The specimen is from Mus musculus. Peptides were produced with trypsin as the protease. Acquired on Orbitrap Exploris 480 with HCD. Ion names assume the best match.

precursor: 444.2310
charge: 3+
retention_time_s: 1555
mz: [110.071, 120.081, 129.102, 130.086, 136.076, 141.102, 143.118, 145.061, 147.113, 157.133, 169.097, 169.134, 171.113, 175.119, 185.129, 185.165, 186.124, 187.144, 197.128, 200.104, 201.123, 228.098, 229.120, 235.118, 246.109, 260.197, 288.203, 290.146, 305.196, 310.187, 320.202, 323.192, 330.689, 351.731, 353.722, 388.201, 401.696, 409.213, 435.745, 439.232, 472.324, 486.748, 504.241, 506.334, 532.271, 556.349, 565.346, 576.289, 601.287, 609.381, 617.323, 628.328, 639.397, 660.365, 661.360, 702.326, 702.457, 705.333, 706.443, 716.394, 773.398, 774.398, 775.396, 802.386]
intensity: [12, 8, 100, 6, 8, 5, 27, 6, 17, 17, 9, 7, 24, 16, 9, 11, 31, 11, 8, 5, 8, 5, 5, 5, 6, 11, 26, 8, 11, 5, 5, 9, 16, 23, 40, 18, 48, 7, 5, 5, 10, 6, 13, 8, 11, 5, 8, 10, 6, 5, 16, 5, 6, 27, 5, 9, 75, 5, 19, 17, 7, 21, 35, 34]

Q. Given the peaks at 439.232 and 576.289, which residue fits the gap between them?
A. A residue mass of 137.059, that of histidine (H), matches the observed gap of 137.057.

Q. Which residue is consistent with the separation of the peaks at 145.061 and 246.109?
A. Here the gap is 101.048, a match for threonine (T) with its residue mass of 101.048.

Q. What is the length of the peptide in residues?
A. 12 residues.

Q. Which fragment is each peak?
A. 175.119: y1 +R | 439.232: y3 +TY | 576.289: y4 +H | 705.333: y5 +E | 802.386: y6 +P | 401.696: y6++ | 486.748: y8++ +GI | 145.061: b2 +SG | 246.109: b3 +T | 228.098: b3-H2O | 110.071: immonium H | 136.076: immonium Y

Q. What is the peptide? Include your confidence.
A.
1) SGTLGIPEHTYR | 99%

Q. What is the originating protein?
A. Thy-1 membrane glycoprotein (Thy1, P01831), residues 65 to 76.

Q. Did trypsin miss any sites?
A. None.

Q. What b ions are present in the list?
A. b2 and b3.